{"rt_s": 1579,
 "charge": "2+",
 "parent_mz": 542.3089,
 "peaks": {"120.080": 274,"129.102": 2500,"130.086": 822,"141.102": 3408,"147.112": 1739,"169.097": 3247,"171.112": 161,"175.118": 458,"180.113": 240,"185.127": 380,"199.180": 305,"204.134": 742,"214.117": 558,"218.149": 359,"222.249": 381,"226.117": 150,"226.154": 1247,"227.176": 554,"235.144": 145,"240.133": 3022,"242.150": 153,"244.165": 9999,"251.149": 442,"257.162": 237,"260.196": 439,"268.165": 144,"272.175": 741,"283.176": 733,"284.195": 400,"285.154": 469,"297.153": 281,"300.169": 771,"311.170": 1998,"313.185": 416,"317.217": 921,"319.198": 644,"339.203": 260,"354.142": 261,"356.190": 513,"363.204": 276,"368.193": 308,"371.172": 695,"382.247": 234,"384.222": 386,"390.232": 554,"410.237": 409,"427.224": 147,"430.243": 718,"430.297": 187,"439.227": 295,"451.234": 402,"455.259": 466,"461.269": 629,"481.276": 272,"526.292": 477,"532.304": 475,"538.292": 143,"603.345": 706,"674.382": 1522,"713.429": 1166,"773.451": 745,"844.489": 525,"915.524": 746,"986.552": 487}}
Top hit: PAAAVAAAAATAK
Match confidence: 99%
Modified residues: none; Chemical formula: C47H82N14O15; Calculated monoisotopic mass: 1082.6084 Da; Precursor error: -4.8 ppm; Bond coverage: 12 of 12; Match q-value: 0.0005; Source protein: Poly(U)-binding-splicing factor PUF60 (Puf60, Q3UEB3); Residues: 325-337; Observed mass: 1082.603 Da
Assignments: 141.102 (a2), 169.097 (b2), 240.133 (b3), 129.102 (y1-18), 311.170 (b4), 147.112 (y1), 674.382 (y8), 130.086 (y1-17), 915.524 (y11), 773.451 (y9), 283.176 (a4), 603.345 (y7), 319.198 (y3), 461.269 (y5), 214.117 (int(AAA)), 390.232 (y4), 844.489 (y10), 986.552 (y12), 532.304 (y6), 285.154 (int(AAAA)), 313.185 (int(AAAV)), 410.237 (b5), 218.149 (y2), 481.276 (b6), 171.112 (int(AV)), 242.150 (int(AAV))

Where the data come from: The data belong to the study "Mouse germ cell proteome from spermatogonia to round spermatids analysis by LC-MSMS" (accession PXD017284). Source species: Mus musculus. The sample: material: male germ cells; fraction: fraction 5. The sample was digested using trypsin. The fragmentation method was HCD, and the measurements were made on Q Exactive HF.